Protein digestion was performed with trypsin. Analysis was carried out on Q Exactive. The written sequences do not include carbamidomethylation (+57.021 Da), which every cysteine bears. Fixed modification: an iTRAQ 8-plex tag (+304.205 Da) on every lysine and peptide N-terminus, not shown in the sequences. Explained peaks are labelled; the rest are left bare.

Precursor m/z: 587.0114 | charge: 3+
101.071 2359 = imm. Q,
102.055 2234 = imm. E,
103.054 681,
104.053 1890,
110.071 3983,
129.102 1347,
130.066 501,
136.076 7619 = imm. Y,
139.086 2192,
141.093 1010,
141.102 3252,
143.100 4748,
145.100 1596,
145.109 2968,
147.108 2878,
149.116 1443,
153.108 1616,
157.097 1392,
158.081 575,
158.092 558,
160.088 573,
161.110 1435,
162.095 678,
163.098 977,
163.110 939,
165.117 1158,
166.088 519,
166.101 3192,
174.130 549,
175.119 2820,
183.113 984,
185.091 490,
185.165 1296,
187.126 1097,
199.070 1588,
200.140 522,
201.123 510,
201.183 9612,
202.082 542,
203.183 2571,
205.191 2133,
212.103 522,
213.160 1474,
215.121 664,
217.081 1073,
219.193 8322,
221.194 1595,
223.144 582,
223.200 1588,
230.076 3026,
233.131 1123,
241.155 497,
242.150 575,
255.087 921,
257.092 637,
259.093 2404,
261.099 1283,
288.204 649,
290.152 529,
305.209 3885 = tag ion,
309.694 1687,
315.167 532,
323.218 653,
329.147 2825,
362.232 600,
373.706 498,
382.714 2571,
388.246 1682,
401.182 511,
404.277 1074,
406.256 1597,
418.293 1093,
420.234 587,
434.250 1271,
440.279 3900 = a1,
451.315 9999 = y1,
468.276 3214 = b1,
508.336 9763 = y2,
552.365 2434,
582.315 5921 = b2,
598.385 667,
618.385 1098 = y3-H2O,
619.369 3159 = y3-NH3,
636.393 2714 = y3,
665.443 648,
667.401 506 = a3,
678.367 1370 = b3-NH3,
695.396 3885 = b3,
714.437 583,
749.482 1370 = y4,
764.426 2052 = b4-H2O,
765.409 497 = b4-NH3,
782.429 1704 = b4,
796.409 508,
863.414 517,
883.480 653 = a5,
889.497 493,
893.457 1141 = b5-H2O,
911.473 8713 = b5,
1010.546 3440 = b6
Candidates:
* YNLSEVLQGK [99%]
Elemental formula: C65[13C]14H131N19[15N]2O23; Calculated monoisotopic mass: 1758.0137 Da; Precursor error: -0.8 ppm; Intensity explained: 41%; Cleavages seen: 9 of 9; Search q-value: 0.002